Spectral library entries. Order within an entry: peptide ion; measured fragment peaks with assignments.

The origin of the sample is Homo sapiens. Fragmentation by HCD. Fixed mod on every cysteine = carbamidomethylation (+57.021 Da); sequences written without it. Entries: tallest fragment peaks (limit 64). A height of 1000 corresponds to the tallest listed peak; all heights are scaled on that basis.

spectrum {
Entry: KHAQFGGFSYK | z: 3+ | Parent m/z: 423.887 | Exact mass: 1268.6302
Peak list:
110.073 (I=49) H immonium
120.082 (I=1000) F immonium
120.090 (I=35)
129.103 (I=302) y1-H2O
130.088 (I=215) y1-NH3
136.077 (I=196) Y immonium
140.072 (I=110)
147.114 (I=250) y1
159.093 (I=213)
168.067 (I=37)
169.104 (I=31) b3^2+
177.103 (I=125) FG-CO internal
185.093 (I=58)
200.104 (I=40) AQ internal
203.104 (I=517)
204.136 (I=199)
205.097 (I=29) FG internal
209.105 (I=43) HA internal
210.623 (I=40)
219.136 (I=53)
223.109 (I=97)
224.620 (I=96) b4-NH3^2+
227.177 (I=88)
231.099 (I=220)
231.125 (I=142)
237.100 (I=39)
249.137 (I=115) b2-NH3
255.172 (I=90)
262.121 (I=39) FGG internal
266.163 (I=40) b2
272.175 (I=31)
272.644 (I=34) y4^2+
275.644 (I=46)
284.157 (I=209)
292.671 (I=46)
298.154 (I=36) b5-NH3^2+
301.155 (I=55) y5^2+
310.177 (I=192) y2
312.668 (I=55)
319.163 (I=361)
320.172 (I=52) b3-NH3
321.181 (I=37)
331.142 (I=33)
337.163 (I=53) HAQ internal
337.201 (I=50) b3
365.158 (I=92)
368.214 (I=67)
377.195 (I=41)
380.160 (I=34)
397.210 (I=334) y3
430.222 (I=30)
432.248 (I=186)
448.234 (I=130) b4-NH3
465.260 (I=35) b4
544.279 (I=54) y4
600.322 (I=39)
601.305 (I=197) y5
603.293 (I=35)
618.328 (I=793)
658.323 (I=414) y6
729.361 (I=41)
747.372 (I=92)
805.399 (I=54) y7
806.386 (I=37)
}
Conf.: 99%

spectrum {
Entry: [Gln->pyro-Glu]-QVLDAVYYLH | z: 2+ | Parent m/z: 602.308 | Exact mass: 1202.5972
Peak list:
110.072 (I=203) H immonium
120.082 (I=75)
129.104 (I=62)
136.077 (I=156) Y immonium
143.119 (I=40) AV-CO internal
147.114 (I=23)
156.078 (I=1000) y1
159.078 (I=62) DA-CO internal
169.135 (I=23)
171.114 (I=21) AV internal
183.114 (I=239) a2
187.072 (I=80) DA internal
201.125 (I=92) LD-CO internal
211.109 (I=77) b2
217.138 (I=47)
229.120 (I=523) LD internal
229.143 (I=18)
240.136 (I=41)
245.134 (I=37)
249.161 (I=18)
251.151 (I=41) y2-H2O
254.151 (I=19)
258.146 (I=48)
263.141 (I=85) VY internal
269.162 (I=559) y2
276.156 (I=20)
284.011 (I=47)
286.142 (I=114) DAV internal
296.199 (I=58) a3
299.141 (I=90) YY-CO internal
300.158 (I=273) LDA internal
313.026 (I=108)
324.194 (I=306) b3
327.136 (I=133) YY internal
328.187 (I=50) VLD internal
334.177 (I=98) AVY internal
353.220 (I=139)
393.216 (I=204)
399.229 (I=18) VLDA internal
411.224 (I=100) a4
426.205 (I=147) VYY internal
432.227 (I=319) y3
439.221 (I=907) b4
449.206 (I=79) DAVY internal
476.240 (I=47)
482.264 (I=23) a5
497.242 (I=63) AVYY internal
510.259 (I=379) b5
563.321 (I=51)
589.323 (I=51)
595.292 (I=860) y4
609.327 (I=38) b6
610.330 (I=60)
612.269 (I=78)
688.394 (I=51)
694.360 (I=427) y5
694.480 (I=17)
725.358 (I=43)
729.862 (I=17)
730.368 (I=20)
765.396 (I=324) y6
786.409 (I=17)
880.424 (I=395) y7
997.434 (I=37)
}
Conf.: 99%

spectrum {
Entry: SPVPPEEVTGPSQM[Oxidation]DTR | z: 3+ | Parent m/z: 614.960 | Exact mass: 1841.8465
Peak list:
110.072 (I=79)
115.794 (I=68)
127.087 (I=76)
129.103 (I=80)
132.078 (I=68)
134.045 (I=89)
148.154 (I=77)
157.098 (I=118) a2
175.120 (I=447) y1
183.114 (I=103) VT-H2O internal
185.093 (I=202) b2
195.112 (I=83) PP internal
201.123 (I=161) VT internal
201.982 (I=82)
229.120 (I=87) EV internal
232.002 (I=122)
233.114 (I=96)
241.997 (I=83)
243.109 (I=395)
255.019 (I=146)
260.883 (I=94)
266.153 (I=112) b3-H2O
276.169 (I=1000) y2
284.009 (I=85)
284.161 (I=152) b3
325.154 (I=95)
325.191 (I=103)
425.692 (I=592) y7^2+
453.202 (I=499) PPEE internal
504.725 (I=110) y9^2+
537.280 (I=125)
538.233 (I=210) y4
552.272 (I=177) PPEEV internal
575.874 (I=138)
602.285 (I=139)
653.319 (I=162) PPEEVT internal
666.289 (I=426) y5
686.864 (I=113)
736.354 (I=726) b7
737.347 (I=217)
743.371 (I=132)
751.847 (I=156)
752.365 (I=146)
753.316 (I=201) y6
771.352 (I=142) y14-H2O^2+
780.854 (I=189)
781.869 (I=125)
786.376 (I=174) y7-CH4SO
801.382 (I=224)
835.424 (I=166) b8
850.375 (I=642) y7
907.407 (I=593) y8
908.399 (I=217)
944.448 (I=163) y9-CH4SO
947.460 (I=132)
995.419 (I=472)
1090.111 (I=127)
1870.150 (I=141)
}
Conf.: 99%

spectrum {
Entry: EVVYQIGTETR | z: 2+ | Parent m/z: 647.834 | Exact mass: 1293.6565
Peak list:
97.711 (I=17)
101.071 (I=168) Q immonium
102.055 (I=60) a1
110.071 (I=67)
129.066 (I=27)
129.102 (I=164)
133.042 (I=22)
136.075 (I=531) Y immonium
147.112 (I=22)
159.092 (I=52)
175.119 (I=95) y1
181.097 (I=76)
183.112 (I=132)
185.091 (I=25)
197.128 (I=20)
201.123 (I=781) a2
211.107 (I=151) b2-H2O
229.118 (I=872) b2
234.145 (I=26)
235.143 (I=148) VY-CO internal
240.096 (I=18)
242.150 (I=19) QI internal
244.091 (I=20)
263.138 (I=92) VY internal
276.166 (I=241) y2
280.165 (I=16)
282.180 (I=61)
292.128 (I=301) YQ internal
310.174 (I=158) b3-H2O
328.186 (I=260) b3
385.195 (I=21)
391.195 (I=155) VYQ internal
393.708 (I=82) y7-H2O^2+
405.211 (I=107) y3
421.175 (I=17)
436.247 (I=26)
473.237 (I=74) b4-H2O
475.728 (I=33) y8-NH3^2+
476.289 (I=18)
484.244 (I=18) y8^2+
491.251 (I=26) b4
506.256 (I=66) y4
520.240 (I=20)
563.277 (I=877) y5
604.333 (I=24)
619.313 (I=22) b5
676.249 (I=28)
676.360 (I=725) y6
733.329 (I=28)
733.439 (I=20)
775.361 (I=26)
786.402 (I=76) y7-H2O
787.392 (I=178) y7-NH3
788.378 (I=16)
804.418 (I=642) y7
806.377 (I=30)
843.870 (I=18)
923.457 (I=17)
950.446 (I=23)
952.429 (I=27)
967.482 (I=1000) y8
1066.550 (I=507) y9
1117.644 (I=20)
1221.496 (I=20)
}
Conf.: 99%

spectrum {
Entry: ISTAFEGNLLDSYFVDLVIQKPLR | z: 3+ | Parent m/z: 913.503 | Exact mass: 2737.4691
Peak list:
120.081 (I=691) F immonium
136.076 (I=158) Y immonium
146.541 (I=69)
171.076 (I=118)
173.092 (I=178) TA internal
175.119 (I=455) y1
183.113 (I=166) b2-H2O
188.088 (I=84)
201.124 (I=238) b2
213.650 (I=91)
242.113 (I=142) STA-H2O internal
260.124 (I=156) STA internal
266.149 (I=205)
274.187 (I=149)
277.119 (I=225) FE internal
284.161 (I=876) b3-H2O
285.156 (I=230) GNL internal
320.157 (I=111)
355.198 (I=479) b4-H2O
364.070 (I=118)
380.003 (I=123)
385.256 (I=726) y3
407.191 (I=163) STAF internal
484.347 (I=109)
513.351 (I=459) y4
641.413 (I=567) y5
754.496 (I=847) y6
846.968 (I=427) y14^2+
853.565 (I=608) y7
903.510 (I=706) y15^2+
934.232 (I=130)
960.050 (I=188) y16^2+
962.096 (I=148)
966.643 (I=266) y8
1017.069 (I=243) y17^2+
1045.591 (I=904) y18^2+
1081.685 (I=1000) y9
1101.606 (I=505) y19-NH3^2+
1102.133 (I=152)
1110.112 (I=742) y19^2+
1180.742 (I=542) y10
1183.631 (I=265) y20^2+
1184.140 (I=684) y20^2+ isotope
1219.659 (I=247)
1327.800 (I=702) y11
1328.824 (I=455)
1329.824 (I=476)
1577.902 (I=241) y13
1578.917 (I=256) y13 isotope
1692.927 (I=278) y14
1693.964 (I=241)
1707.978 (I=171)
1876.832 (I=191)
}
Conf.: 99%

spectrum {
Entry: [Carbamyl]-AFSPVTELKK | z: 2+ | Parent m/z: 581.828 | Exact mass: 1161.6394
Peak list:
120.081 (I=829) F immonium
127.086 (I=39)
129.102 (I=333) y1-H2O
130.086 (I=84) y1-NH3
136.076 (I=85)
143.118 (I=97)
147.113 (I=229) y1
157.097 (I=64) SP-CO internal
169.134 (I=170) PV-CO internal
175.119 (I=41)
185.092 (I=92) SP internal
191.118 (I=284)
197.129 (I=129) PV internal
201.124 (I=39) VT internal
207.113 (I=119) FS-CO internal
215.139 (I=76)
219.113 (I=201)
228.134 (I=39)
231.098 (I=83) TE internal
234.124 (I=54) a2
235.109 (I=69) FS internal
242.186 (I=121) LK internal
260.197 (I=41)
262.119 (I=657) b2
268.165 (I=134)
275.208 (I=148) y2
280.165 (I=68) PVT-H2O internal
284.160 (I=59) SPV internal
288.134 (I=46)
294.181 (I=56)
298.176 (I=90) PVT internal
303.145 (I=40)
306.145 (I=79)
306.181 (I=111)
321.156 (I=46) a3
331.141 (I=54) b3-H2O
339.239 (I=69)
344.181 (I=77) TEL internal
349.151 (I=69) b3
367.234 (I=46)
388.291 (I=125) y3
398.749 (I=56) y7-H2O^2+
407.755 (I=482) y7^2+
409.208 (I=78)
427.218 (I=320) PVTE internal
442.267 (I=63) y8-H2O^2+
451.270 (I=159) y8^2+
496.240 (I=117)
512.307 (I=108)
514.250 (I=82)
517.334 (I=134) y4
522.294 (I=54)
540.303 (I=216) PVTEL internal
599.341 (I=42)
618.382 (I=455) y5
627.335 (I=103)
668.397 (I=109) PVTELK internal
686.412 (I=47)
717.451 (I=210) y6
755.433 (I=44)
796.490 (I=60) y7-H2O
814.504 (I=1000) y7
901.537 (I=406) y8
1048.604 (I=117) y9
}
Conf.: 99%